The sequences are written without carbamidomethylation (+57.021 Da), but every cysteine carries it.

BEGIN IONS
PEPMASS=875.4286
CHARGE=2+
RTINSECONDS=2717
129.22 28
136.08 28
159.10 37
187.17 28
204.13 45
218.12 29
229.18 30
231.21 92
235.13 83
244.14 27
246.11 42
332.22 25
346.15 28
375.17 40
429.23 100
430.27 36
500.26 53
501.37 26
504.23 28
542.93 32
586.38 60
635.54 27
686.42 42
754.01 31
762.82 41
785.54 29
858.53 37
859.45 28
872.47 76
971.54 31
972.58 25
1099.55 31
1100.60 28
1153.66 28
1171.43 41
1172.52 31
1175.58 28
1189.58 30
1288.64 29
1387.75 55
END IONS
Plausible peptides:
#1 NMEQ(deam)FQVSVSVAPNAK (prob. 90%)
#2 NMEQFQ(deam)VSVSVAPNAK (prob. 10%)
Precursor error: +1.3 ppm
Explained intensity: 38%
Backbone bonds with an ion: 11 of 15
Protein match: Inter-alpha-trypsin inhibitor heavy chain H4 (ITIH4, Q14624)
Residues: 124-139
Residues the ladder does not order: N1-M2, S10-V11, N14-K16
Assigned peaks under the best match: {"129.22": "y1-H2O+", "218.12": "y2+ or a2+", "246.11": "b2+", "332.22": "y3+", "375.17": "b3+", "429.23": "y4+", "430.27": "y4+ 13C", "500.26": "y5+", "504.23": "b4+", "686.42": "y7+", "785.54": "y8+", "872.47": "y9+", "971.54": "y10+", "1099.55": "y11+"}

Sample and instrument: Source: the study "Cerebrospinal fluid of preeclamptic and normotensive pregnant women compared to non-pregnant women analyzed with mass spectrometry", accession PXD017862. Sample from Homo sapiens. Conditions of this sample: material: cerebrospinal fluid. Peptides were generated by digestion with trypsin. The peptide ions were fragmented by HCD; the mass spectrometer was Orbitrap Fusion Lumos. Expect fragment mass errors of up to 0.5 m/z.